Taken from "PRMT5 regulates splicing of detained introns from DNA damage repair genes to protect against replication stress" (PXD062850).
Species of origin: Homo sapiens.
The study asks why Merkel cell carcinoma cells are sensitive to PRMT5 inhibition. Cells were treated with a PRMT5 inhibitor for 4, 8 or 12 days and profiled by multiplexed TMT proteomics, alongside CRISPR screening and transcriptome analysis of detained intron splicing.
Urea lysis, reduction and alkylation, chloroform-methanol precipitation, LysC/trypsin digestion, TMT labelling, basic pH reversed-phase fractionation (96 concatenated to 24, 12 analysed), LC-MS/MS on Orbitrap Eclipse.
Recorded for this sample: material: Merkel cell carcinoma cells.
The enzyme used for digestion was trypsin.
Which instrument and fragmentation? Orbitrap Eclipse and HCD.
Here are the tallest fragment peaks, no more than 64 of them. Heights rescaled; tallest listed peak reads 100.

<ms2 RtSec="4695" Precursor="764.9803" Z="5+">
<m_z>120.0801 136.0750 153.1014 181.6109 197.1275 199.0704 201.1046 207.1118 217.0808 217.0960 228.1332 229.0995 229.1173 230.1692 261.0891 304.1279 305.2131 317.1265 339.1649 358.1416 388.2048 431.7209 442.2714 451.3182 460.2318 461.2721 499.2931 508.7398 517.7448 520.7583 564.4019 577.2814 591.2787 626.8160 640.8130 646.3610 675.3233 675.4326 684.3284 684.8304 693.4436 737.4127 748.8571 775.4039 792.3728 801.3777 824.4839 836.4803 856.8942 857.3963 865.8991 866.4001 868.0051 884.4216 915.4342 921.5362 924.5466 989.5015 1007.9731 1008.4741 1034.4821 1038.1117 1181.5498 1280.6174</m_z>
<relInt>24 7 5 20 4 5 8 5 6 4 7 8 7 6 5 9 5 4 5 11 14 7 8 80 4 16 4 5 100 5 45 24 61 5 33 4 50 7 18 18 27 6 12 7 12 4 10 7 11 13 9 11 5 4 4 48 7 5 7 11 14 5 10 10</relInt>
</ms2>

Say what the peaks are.
y1+ = 451.32 | y2+ = 564.40 | y3+ = 693.44 | y4+ = 824.48 | y5+ = 921.54 | y5++ = 461.27 | b1+ = 442.27 | b2+ = 499.29 | b3+ = 646.36 | b4+ = 775.40 | b4++ = 388.20 | b5++ = 431.72 | b6++ = 460.23 | b7+ = 1034.48 | b7++ = 517.74 | b8+ = 1181.55 | b8++ = 591.28 | b9+ = 1280.62 | b9++ = 640.81 | b10++ = 684.33 | b12++ = 801.38 | b13++ = 865.90 | b14++ = 915.43 | b16++ = 1007.97 | y3-H2O+ = 675.43 | b7-H2O++ = 508.74 | b10-H2O++ = 675.32 | b11-H2O++ = 748.86 | b12-H2O++ = 792.37 | b13-H2O++ = 856.89 | internal ES-H2O = 199.07 | internal PM-CO = 201.10 | internal ES = 217.08 | internal VQ = 228.13 | internal PM = 229.10 | internal EV = 229.12 | internal ME = 261.09 | internal QGM = 317.13 | internal PME = 358.14 | imm. F = 120.08 | tag ion = 305.21 | b10++ isotope = 684.83 | b13-H2O++ isotope = 857.40 | b13++ isotope = 866.40 | b16++ isotope = 1008.47

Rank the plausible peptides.
[+304.2071]-HGFESGDFVSFSEVQGMVELNGNQPMEIK[+304.2071]
Estimated probability: 99%

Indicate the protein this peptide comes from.
Ubiquitin-like modifier-activating enzyme 1 (UBA1, P22314), residues 240 to 268.